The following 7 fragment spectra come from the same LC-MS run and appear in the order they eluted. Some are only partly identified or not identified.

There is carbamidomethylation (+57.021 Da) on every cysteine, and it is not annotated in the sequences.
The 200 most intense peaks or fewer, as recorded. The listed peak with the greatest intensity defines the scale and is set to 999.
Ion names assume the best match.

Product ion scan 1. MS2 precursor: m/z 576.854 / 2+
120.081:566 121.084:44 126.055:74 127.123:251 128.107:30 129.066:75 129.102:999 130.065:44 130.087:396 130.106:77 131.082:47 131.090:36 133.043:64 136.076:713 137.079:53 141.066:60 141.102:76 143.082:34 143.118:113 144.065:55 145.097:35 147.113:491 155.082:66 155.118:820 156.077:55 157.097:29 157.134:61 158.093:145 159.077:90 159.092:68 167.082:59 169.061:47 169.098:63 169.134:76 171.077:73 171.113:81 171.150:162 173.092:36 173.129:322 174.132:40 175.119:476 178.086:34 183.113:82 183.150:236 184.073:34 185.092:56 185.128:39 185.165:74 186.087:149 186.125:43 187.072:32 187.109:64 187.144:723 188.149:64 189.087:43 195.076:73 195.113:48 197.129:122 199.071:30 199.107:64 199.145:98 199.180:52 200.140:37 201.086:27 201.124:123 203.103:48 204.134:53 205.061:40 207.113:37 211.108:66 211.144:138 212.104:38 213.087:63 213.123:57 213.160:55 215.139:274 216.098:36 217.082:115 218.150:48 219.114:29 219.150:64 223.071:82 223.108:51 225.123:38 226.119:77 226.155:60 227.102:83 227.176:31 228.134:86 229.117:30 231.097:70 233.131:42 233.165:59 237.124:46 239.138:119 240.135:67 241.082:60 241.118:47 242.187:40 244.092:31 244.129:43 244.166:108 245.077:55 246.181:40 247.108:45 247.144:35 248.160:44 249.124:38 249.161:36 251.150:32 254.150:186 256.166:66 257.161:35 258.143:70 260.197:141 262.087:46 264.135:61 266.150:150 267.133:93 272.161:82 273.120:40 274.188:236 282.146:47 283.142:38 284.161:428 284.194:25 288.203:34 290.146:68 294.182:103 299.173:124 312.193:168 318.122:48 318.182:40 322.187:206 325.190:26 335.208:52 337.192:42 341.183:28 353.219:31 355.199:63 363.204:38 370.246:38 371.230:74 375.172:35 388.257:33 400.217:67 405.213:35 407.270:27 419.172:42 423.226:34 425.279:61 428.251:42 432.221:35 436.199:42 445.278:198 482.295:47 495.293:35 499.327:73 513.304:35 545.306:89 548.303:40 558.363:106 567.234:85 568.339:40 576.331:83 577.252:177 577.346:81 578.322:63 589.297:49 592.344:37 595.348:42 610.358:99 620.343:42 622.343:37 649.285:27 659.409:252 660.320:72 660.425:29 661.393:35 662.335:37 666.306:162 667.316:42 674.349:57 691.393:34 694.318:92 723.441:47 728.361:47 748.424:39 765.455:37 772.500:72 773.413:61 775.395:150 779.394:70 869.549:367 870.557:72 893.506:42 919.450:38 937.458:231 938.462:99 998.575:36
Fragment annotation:
147.113  y1
260.197  y2
388.257  y3
445.278  y4
558.363  y5
659.409  y6
772.500  y7
869.549  y8
155.118  b1
284.161  b2
595.348  b5
765.455  b7
893.506  b8
129.102  y1-H2O
130.087  y1-NH3
242.187  y2-H2O
370.246  y3-H2O
371.230  y3-NH3
428.251  y4-NH3
266.150  b2-H2O
267.133  b2-NH3
363.204  b3-H2O
748.424  b7-NH3
495.293  b9-NH3²⁺
127.123  a1
256.166  a2
353.219  a3
568.339  p-NH3²⁺
254.150  internal TLG-H2O
272.161  internal TLG
294.182  internal PIT-H2O
299.173  internal LGQ
312.193  internal PIT
400.217  internal TLGQ
425.279  internal PITL
482.295  internal PITLG
610.358  internal PITLGQ
130.106  y1-H2O 13C
131.090  y1-NH3 13C
870.557  y8 13C
Suggested sequence: [Delta:H(2)C(2)]-KEPITLGQLK [90%]
PTMs: an acetaldehyde adduct on the N-terminus; Monoisotopic mass: 1151.6914 Da; Cleavages seen: 9 of 9

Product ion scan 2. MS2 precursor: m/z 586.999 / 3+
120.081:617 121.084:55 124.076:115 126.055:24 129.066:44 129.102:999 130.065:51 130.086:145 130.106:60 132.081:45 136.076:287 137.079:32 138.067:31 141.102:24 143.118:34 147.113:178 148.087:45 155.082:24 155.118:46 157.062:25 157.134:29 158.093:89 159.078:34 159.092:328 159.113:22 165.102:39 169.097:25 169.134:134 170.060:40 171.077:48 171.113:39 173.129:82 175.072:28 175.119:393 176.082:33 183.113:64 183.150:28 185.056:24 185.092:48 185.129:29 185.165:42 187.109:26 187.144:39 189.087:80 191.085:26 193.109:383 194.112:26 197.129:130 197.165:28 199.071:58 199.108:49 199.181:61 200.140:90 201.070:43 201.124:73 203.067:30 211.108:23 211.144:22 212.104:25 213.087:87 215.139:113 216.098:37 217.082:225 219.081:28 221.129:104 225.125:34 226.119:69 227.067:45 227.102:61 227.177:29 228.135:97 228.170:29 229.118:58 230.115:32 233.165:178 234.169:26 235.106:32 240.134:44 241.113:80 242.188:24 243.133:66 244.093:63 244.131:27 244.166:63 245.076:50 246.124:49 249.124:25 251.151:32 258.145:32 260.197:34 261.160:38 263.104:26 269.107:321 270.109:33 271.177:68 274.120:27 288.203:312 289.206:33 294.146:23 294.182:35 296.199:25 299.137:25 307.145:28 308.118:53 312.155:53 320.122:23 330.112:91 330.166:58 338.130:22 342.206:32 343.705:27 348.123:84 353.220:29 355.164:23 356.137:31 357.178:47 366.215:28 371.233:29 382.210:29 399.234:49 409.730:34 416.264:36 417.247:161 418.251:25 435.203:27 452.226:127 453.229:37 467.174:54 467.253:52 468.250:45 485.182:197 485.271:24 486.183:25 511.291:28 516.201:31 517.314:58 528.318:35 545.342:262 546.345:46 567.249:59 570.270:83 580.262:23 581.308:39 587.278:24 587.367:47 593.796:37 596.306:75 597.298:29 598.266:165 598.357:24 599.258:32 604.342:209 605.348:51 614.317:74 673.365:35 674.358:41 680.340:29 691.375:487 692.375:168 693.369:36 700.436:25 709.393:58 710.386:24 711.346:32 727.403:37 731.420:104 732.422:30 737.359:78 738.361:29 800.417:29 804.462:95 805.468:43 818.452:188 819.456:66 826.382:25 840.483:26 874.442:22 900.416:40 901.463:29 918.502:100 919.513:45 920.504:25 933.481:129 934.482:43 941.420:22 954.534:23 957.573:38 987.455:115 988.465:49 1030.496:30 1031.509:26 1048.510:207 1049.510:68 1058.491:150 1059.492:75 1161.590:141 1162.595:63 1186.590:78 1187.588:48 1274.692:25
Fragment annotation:
175.119  y1
288.203  y2
416.264  y3
517.314  y4
604.342  y5
691.375  y6
804.462  y7
918.502  y8
243.133  b2
371.233  b3
485.271  b4
614.317  b5
727.403  b6
840.483  b7
954.534  b8
158.093  y1-NH3
271.177  y2-NH3
399.234  y3-NH3
673.365  y6-H2O
674.358  y6-NH3
901.463  y8-NH3
225.125  b2-H2O
353.220  b3-H2O
467.253  b4-H2O
468.250  b4-NH3
596.306  b5-H2O
597.298  b5-NH3
709.393  b6-H2O
710.386  b6-NH3
215.139  a2
357.178  internal NEI
289.206  y2 13C
605.348  y5 13C
692.375  y6 13C
805.468  y7 13C
919.513  y8 13C
Suggested sequence: ELKNEILNISSTQIR as its M+1 isotope [99%]
PTMs: none; Monoisotopic mass: 1756.9683 Da; Cleavages seen: 13 of 14

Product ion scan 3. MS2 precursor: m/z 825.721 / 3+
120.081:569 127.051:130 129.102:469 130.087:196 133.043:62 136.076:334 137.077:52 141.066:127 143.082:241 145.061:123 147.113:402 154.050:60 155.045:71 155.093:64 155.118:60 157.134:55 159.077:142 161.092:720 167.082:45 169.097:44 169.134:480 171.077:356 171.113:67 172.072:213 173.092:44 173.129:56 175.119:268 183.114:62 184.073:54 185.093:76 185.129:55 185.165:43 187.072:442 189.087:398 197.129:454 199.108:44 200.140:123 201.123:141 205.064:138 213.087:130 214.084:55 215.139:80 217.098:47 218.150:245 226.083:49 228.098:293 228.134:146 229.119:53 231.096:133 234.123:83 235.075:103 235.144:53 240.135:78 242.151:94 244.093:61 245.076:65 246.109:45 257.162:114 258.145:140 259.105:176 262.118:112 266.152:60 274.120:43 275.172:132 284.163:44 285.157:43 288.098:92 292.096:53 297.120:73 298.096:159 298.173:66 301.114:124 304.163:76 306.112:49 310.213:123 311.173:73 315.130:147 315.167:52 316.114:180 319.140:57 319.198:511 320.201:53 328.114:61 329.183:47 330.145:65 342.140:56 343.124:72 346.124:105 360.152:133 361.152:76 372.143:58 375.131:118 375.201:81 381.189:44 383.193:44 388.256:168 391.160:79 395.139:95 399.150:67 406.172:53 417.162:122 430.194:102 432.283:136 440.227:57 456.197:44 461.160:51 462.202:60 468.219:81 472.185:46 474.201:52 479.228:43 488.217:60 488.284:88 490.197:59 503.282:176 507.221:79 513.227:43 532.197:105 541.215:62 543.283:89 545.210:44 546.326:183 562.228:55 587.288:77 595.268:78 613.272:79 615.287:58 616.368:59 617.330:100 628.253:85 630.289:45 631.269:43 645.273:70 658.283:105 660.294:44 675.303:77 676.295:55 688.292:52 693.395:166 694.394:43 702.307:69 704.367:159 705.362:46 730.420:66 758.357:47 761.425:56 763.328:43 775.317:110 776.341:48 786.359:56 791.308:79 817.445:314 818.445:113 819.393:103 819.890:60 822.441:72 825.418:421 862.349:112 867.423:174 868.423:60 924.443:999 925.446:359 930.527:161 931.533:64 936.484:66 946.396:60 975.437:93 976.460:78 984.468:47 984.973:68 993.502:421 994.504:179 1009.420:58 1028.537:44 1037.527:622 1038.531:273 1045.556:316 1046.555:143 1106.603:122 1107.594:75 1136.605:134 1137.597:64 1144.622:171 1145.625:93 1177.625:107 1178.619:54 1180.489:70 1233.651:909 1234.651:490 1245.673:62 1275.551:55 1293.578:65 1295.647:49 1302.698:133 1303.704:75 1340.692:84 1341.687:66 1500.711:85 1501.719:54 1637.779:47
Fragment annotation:
147.113  y1
218.150  y2
319.198  y3
432.283  y4
546.326  y5
693.395  y6
822.441  y7
936.484  y8
993.502  y9
1177.625  y11
1340.692  y12
1500.711  y13
1637.779  y14
819.393  y14²⁺
984.468  y18²⁺
189.087  b2
246.109  b3
360.152  b4
507.221  b5
129.102  y1-H2O
130.087  y1-NH3
200.140  y2-H2O
201.123  y2-NH3
171.077  b2-H2O
228.098  b3-H2O
342.140  b4-H2O
343.124  b4-NH3
490.197  b5-NH3
161.092  a2
479.228  a5
242.151  internal AIG
259.105  internal SGN
285.157  internal IGN
301.114  internal GNE
311.173  internal NIT-H2O
319.140  internal GNF
329.183  internal NIT
375.201  internal FNI
381.189  internal SGVH
391.160  internal NEF
395.139  internal CYA
406.172  internal SGNF
461.160  internal HCY
532.197  internal HCYA
120.081  imm. F
133.043  imm. C(cam)
136.076  imm. Y
137.077  imm. Y 13C
320.201  y3 13C
694.394  y6 13C
819.890  y14²⁺ 13C
984.973  y18²⁺ 13C
994.504  y9 13C
1178.619  y11 13C
1341.687  y12 13C
1501.719  y13 13C
Suggested sequence: TSGNFSSGVHCYAIGNEFNITAK as its M+1 isotope [99%]
PTMs: only the fixed ones; Monoisotopic mass: 2473.1332 Da; Cleavages seen: 17 of 22

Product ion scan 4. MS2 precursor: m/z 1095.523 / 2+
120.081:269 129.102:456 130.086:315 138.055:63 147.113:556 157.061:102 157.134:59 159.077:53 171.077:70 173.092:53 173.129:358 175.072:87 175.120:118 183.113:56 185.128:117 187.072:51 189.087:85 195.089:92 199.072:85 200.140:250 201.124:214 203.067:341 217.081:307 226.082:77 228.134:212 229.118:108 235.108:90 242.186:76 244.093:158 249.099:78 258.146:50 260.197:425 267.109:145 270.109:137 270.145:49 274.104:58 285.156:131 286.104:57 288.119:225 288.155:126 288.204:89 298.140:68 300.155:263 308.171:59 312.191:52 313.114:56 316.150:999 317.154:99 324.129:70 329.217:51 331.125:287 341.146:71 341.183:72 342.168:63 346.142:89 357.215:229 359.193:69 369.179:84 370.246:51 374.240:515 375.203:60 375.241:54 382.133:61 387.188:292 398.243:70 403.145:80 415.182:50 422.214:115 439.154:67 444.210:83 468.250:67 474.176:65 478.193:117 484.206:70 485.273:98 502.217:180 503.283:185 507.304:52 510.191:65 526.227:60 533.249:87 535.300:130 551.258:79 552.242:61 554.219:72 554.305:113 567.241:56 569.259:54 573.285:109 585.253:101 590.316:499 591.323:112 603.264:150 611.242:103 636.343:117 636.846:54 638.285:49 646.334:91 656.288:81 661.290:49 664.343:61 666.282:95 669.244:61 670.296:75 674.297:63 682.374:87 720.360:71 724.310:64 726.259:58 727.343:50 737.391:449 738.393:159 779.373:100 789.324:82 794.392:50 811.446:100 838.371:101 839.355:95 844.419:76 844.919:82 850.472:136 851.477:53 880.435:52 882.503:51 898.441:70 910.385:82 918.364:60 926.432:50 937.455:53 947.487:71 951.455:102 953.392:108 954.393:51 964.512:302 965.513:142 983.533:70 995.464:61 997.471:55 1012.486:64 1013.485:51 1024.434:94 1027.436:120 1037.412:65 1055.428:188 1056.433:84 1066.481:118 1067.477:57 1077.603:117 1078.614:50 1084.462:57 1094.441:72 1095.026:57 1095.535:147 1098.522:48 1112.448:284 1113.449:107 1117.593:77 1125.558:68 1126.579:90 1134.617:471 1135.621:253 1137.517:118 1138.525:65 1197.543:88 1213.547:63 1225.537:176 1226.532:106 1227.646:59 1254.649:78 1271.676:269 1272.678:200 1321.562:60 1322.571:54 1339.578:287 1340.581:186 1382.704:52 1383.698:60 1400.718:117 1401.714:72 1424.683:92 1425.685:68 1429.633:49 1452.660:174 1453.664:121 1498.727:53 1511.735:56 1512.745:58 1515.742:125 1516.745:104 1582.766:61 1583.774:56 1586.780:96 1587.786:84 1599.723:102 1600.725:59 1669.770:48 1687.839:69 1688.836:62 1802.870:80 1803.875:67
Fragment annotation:
147.113  y1
260.197  y2
374.240  y3
503.283  y4
590.316  y5
737.391  y6
850.472  y7
964.512  y8
1077.603  y9
1134.617  y10
1271.676  y11
636.343  y11²⁺
1400.718  y12
1515.742  y13
1586.780  y14
1687.839  y15
844.419  y15²⁺
1802.870  y16
937.455  y17²⁺
203.067  b2
316.150  b3
387.188  b4
502.217  b5
603.264  b6
674.297  b7
789.324  b8
918.364  b9
1055.428  b10
1112.448  b11
1225.537  b12
1339.578  b13
670.296  b13²⁺
1452.660  b14
1599.723  b15
129.102  y1-H2O
130.086  y1-NH3
242.186  y2-H2O
357.215  y3-NH3
485.273  y4-H2O
573.285  y5-NH3
720.360  y6-NH3
947.487  y8-NH3
1117.593  y10-NH3
1254.649  y11-NH3
1382.704  y12-H2O
1383.698  y12-NH3
1498.727  y13-NH3
298.140  b3-H2O
369.179  b4-H2O
484.206  b5-H2O
585.253  b6-H2O
656.288  b7-H2O
1037.412  b10-H2O
1321.562  b13-H2O
661.290  b13-H2O²⁺
175.072  a2
288.155  a3
359.193  a4
1027.436  a10
1084.462  a11
1197.543  a12
1095.026  p²⁺
157.134  internal LA-CO
159.077  internal AD-CO
173.092  internal TA
185.128  internal LA
187.072  internal AD
189.087  internal DT-CO
195.089  internal HG
199.072  internal DT-H2O
200.140  internal IN-CO
201.124  internal DL-CO
217.081  internal DT
226.082  internal EN-H2O
228.134  internal IN
229.118  internal DL
235.108  internal FS
244.093  internal EN
249.099  internal EH-H2O
267.109  internal EH
270.109  internal ADT-H2O
285.156  internal GIN
288.119  internal ADT
300.155  internal DLA
308.171  internal HGI
313.114  internal SEN-H2O
324.129  internal EHG
331.125  internal SEN
375.203  internal NIF
382.133  internal DEH
398.243  internal GINI
403.145  internal DTAD
415.182  internal DLAD
422.214  internal HGIN
439.154  internal DEHG
444.210  internal SENL
478.193  internal FSEN
120.081  imm. F
317.154  b3 13C
375.241  y3 13C
591.323  y5 13C
636.846  y11²⁺ 13C
738.393  y6 13C
844.919  y15²⁺ 13C
851.477  y7 13C
965.513  y8 13C
1056.433  b10 13C
1078.614  y9 13C
1095.535  p²⁺ 13C
1113.449  b11 13C
1135.621  y10 13C
1226.532  b12 13C
1272.678  y11 13C
1322.571  b13-H2O 13C
1340.581  b13 13C
1401.714  y12 13C
1453.664  b14 13C
1516.745  y13 13C
1587.786  y14 13C
1600.725  b15 13C
1688.836  y15 13C
1803.875  y16 13C
Suggested sequence: SDLADTADEHGINIFSENLK as its M+1 isotope [99%]
PTMs: none; Monoisotopic mass: 2188.0284 Da; Cleavages seen: 18 of 19

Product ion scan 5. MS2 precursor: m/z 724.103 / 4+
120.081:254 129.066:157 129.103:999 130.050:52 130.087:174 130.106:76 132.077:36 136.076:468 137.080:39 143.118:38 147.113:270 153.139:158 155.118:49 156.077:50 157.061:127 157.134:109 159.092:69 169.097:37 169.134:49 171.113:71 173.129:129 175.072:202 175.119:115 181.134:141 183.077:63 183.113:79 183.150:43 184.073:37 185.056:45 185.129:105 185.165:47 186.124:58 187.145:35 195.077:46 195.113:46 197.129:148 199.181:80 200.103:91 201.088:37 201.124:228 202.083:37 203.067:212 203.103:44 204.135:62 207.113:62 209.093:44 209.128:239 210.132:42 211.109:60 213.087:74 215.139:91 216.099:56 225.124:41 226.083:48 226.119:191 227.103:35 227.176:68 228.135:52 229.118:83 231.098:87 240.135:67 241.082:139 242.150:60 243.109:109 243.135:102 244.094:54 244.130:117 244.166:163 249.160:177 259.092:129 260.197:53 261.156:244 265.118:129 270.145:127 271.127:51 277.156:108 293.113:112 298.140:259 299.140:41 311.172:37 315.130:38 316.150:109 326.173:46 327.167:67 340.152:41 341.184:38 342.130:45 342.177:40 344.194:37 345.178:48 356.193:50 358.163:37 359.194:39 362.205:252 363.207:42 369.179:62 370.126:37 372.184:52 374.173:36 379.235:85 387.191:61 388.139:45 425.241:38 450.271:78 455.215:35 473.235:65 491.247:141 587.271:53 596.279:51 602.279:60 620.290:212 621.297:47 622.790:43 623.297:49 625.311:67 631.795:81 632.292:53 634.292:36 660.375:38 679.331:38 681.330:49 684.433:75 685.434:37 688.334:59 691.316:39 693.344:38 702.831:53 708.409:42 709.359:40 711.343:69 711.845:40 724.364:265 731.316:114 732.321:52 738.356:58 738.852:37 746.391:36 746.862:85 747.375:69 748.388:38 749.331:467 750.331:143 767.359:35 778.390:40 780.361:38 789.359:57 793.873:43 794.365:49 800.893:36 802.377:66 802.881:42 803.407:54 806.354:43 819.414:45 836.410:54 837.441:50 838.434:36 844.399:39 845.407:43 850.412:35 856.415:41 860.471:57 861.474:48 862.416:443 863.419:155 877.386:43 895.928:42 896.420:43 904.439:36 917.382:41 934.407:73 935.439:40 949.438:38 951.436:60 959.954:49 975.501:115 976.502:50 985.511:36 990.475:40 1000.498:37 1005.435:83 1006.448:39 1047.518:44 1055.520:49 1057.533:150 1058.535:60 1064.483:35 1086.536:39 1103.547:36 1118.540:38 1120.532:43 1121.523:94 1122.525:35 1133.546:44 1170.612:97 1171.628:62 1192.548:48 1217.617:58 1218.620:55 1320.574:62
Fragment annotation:
147.113  y1
261.156  y2
362.205  y3
491.247  y4
620.290  y5
749.331  y6
862.416  y7
975.501  y8
1217.617  y10
836.410  y20³⁺
203.067  b2
316.150  b3
387.191  b4
949.438  b8
1320.574  b11
789.359  b13²⁺
895.928  b15²⁺
959.954  b16²⁺
129.103  y1-H2O
130.087  y1-NH3
244.130  y2-NH3
344.194  y3-H2O
345.178  y3-NH3
473.235  y4-H2O
602.279  y5-H2O
731.316  y6-H2O
844.399  y7-H2O
1086.536  y9-NH3
185.056  b2-H2O
298.140  b3-H2O
369.179  b4-H2O
780.361  b13-H2O²⁺
951.436  b16-NH3²⁺
175.072  a2
359.194  a4
315.130  internal AQD
342.177  internal VNQ
356.193  internal NQL
370.126  internal EEE-H2O
388.139  internal EEE
136.076  imm. Y
130.106  y1-H2O 13C
137.080  imm. Y 13C
299.140  b3-H2O 13C
363.207  y3 13C
621.297  y5 13C
732.321  y6-H2O 13C
750.331  y6 13C
863.419  y7 13C
976.502  y8 13C
1218.620  y10 13C
Suggested sequence: N[Deamidated]SLAQDYRDQQKEVNQLIEEETNK [98%]
PTMs: deamidation on N1; Monoisotopic mass: 2892.3737 Da; Cleavages seen: 16 of 23

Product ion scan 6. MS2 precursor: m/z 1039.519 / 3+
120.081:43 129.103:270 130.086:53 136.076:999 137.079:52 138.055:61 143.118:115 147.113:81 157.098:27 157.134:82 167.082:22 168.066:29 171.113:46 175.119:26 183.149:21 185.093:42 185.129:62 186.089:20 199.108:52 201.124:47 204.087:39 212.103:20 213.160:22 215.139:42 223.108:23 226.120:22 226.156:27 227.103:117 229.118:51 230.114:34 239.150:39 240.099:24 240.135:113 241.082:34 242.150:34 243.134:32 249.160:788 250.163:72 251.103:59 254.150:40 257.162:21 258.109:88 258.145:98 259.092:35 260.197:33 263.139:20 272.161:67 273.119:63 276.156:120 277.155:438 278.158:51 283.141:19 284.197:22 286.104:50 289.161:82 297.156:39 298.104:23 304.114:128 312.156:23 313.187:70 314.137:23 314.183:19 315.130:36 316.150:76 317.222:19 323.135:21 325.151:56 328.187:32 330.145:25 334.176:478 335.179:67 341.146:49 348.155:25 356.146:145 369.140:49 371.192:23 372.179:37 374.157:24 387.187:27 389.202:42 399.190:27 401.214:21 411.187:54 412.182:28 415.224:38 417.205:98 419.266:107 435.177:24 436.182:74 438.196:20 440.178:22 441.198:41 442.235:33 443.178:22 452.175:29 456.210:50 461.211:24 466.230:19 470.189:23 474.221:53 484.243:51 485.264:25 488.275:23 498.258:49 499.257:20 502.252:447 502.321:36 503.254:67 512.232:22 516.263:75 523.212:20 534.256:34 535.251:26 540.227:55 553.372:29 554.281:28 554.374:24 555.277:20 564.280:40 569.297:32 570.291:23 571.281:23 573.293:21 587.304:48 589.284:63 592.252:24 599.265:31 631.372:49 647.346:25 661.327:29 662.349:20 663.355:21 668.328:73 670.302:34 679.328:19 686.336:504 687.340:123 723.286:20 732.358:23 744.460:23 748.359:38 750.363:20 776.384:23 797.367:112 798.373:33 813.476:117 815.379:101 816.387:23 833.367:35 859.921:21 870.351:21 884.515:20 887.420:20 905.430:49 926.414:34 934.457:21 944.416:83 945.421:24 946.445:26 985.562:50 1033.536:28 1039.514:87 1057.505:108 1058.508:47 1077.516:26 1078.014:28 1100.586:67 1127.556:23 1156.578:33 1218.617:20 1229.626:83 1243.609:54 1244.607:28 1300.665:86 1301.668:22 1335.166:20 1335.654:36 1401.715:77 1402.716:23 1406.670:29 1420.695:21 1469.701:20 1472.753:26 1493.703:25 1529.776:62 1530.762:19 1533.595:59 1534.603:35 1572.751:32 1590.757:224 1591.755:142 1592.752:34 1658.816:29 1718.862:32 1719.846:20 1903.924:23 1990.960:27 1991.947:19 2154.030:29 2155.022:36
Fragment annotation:
147.113  y1
276.156  y2
502.252  y4
589.284  y5
686.336  y6
815.379  y7
944.416  y8
1057.505  y9
1156.578  y10
1243.609  y11
1406.670  y12
1493.703  y13
1590.757  y14
1718.862  y15
1903.924  y17
1990.960  y18
2154.030  y19
1077.516  y19²⁺
277.155  b2
334.176  b3
750.363  b7
1420.695  b26²⁺
129.103  y1-H2O
130.086  y1-NH3
258.145  y2-H2O
387.187  y3-H2O
484.243  y4-H2O
668.328  y6-H2O
797.367  y7-H2O
399.190  y7-H2O²⁺
926.414  y8-H2O
1572.751  y14-H2O
732.358  b7-H2O
249.160  a2
143.118  internal LG-CO
157.098  internal PS-CO
167.082  internal PS-H2O
171.113  internal LG
185.093  internal PS
186.089  internal GQ
199.108  internal EP-CO
201.124  internal DL-CO
213.160  internal LV
215.139  internal IT
223.108  internal YS-CO
226.156  internal KP
227.103  internal EP
229.118  internal DL
241.082  internal EE-H2O
243.134  internal LE
251.103  internal YS
254.150  internal GIT-H2O
257.162  internal QK
259.092  internal EE
263.139  internal VY
272.161  internal GIT
273.119  internal SGQ
284.197  internal LGI
286.104  internal TSD-H2O
304.114  internal TSD
313.187  internal KPS
314.137  internal EPS
314.183  internal GQK
316.150  internal SDL
328.187  internal DLV
330.145  internal PSY-H2O
348.155  internal PSY
356.146  internal EEP
372.179  internal LEE
401.214  internal SGQK
411.187  internal EPSP
436.182  internal YSGQ
443.178  internal EEPS
534.256  internal PSYSV
540.227  internal PSPEE
647.346  internal PSYSVL
136.076  imm. Y
137.079  imm. Y 13C
250.163  a2 13C
278.158  b2 13C
335.179  b3 13C
503.254  y4 13C
687.340  y6 13C
798.373  y7-H2O 13C
816.387  y7 13C
945.421  y8 13C
1058.508  y9 13C
1078.014  y19²⁺ 13C
1244.607  y11 13C
1591.755  y14 13C
1592.752  y14 13C2
2155.022  y19 13C
Suggested sequence: YLGITSDLVYSGQKPSYSVLEEPSPEEK as its M+1 isotope [99%]
PTMs: none; Monoisotopic mass: 3114.5285 Da; Cleavages seen: 20 of 27

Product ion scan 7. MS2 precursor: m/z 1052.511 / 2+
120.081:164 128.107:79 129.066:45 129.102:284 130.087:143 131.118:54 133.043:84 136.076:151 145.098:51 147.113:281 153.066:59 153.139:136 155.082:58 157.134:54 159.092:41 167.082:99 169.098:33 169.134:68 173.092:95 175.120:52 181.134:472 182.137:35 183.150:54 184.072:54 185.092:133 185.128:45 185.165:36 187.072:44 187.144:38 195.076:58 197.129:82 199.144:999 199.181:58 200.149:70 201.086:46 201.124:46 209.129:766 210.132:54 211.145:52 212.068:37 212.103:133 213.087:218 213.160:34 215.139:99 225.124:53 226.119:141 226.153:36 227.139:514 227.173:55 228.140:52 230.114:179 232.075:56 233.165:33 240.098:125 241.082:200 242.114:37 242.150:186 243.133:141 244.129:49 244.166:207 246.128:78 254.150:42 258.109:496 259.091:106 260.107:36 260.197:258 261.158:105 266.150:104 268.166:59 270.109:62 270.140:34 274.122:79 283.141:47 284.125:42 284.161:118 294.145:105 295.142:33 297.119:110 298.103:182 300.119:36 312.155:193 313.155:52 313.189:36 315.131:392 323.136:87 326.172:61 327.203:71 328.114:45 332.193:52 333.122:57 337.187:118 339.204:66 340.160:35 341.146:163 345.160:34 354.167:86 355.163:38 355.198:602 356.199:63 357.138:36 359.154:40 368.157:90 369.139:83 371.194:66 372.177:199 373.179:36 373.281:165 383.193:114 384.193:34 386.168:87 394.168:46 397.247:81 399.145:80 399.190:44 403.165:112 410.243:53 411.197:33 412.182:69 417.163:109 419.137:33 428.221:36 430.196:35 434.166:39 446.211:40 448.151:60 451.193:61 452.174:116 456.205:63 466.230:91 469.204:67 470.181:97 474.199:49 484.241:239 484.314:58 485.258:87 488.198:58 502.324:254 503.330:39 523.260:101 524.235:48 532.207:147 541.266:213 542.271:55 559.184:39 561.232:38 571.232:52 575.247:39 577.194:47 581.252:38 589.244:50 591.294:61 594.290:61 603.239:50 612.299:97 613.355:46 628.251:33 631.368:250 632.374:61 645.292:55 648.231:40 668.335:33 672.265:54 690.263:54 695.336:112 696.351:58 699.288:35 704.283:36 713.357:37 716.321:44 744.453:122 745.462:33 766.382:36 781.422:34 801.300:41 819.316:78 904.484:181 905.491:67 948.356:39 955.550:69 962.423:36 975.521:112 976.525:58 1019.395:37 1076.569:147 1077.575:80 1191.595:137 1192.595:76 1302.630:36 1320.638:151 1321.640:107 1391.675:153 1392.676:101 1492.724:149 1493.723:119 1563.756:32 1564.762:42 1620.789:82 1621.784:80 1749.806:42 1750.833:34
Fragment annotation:
147.113  y1
260.197  y2
373.281  y3
502.324  y4
631.368  y5
744.453  y6
904.484  y7
975.521  y8
1076.569  y9
1191.595  y10
1320.638  y11
1391.675  y12
1492.724  y13
1563.756  y14
1620.789  y15
227.139  b2
355.198  b3
484.241  b4
541.266  b5
612.299  b6
129.102  y1-H2O
130.087  y1-NH3
484.314  y4-H2O
613.355  y5-H2O
1302.630  y11-H2O
209.129  b2-H2O
337.187  b3-H2O
466.230  b4-H2O
524.235  b5-NH3
594.290  b6-H2O
695.336  b7-H2O
766.382  b8-H2O
199.144  a2
327.203  a3
129.066  internal GA
145.098  internal AT-CO
155.082  internal AT-H2O
173.092  internal AT
187.072  internal EG
201.086  internal AE
212.103  internal GAT-H2O
215.139  internal IE-CO
225.124  internal IE-H2O
226.119  internal ATA-H2O
230.114  internal GAT
232.075  internal AC
240.098  internal QE-H2O
241.082  internal EE-H2O
242.150  internal LQ
243.133  internal IE
244.129  internal ATA
246.128  internal CI-CO
258.109  internal QE
259.091  internal EE
274.122  internal CI
297.119  internal QEG-H2O
315.131  internal QEG
333.122  internal TAC
345.160  internal ACI
354.167  internal IEE-H2O
359.154  internal EGAT
371.194  internal LQE
372.177  internal IEE
386.168  internal QEGA
403.165  internal CIE
417.163  internal TAED
446.211  internal TACI
448.151  internal DTAC
474.199  internal ACIE
485.258  internal IEEL
532.207  internal CIEE
133.043  imm. C(cam)
200.149  a2 13C
210.132  b2-H2O 13C
228.140  b2 13C
356.199  b3 13C
373.179  internal IEE 13C
503.330  y4 13C
542.271  b5 13C
632.374  y5 13C
745.462  y6 13C
905.491  y7 13C
976.525  y8 13C
1077.575  y9 13C
1192.595  y10 13C
1321.640  y11 13C
1392.676  y12 13C
1493.723  y13 13C
1564.762  y14 13C
1621.784  y15 13C
Suggested sequence: [Acetyl]-ALQEGATAEDTACIEELLK [70%]; or none of these [30%]

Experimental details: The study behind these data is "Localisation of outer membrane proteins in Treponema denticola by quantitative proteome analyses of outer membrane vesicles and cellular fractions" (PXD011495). This sample is of Treponema denticola ATCC 35405 origin. Proteolytic enzyme: trypsin. The instrument in this experiment was Q Exactive; ions were fragmented by HCD.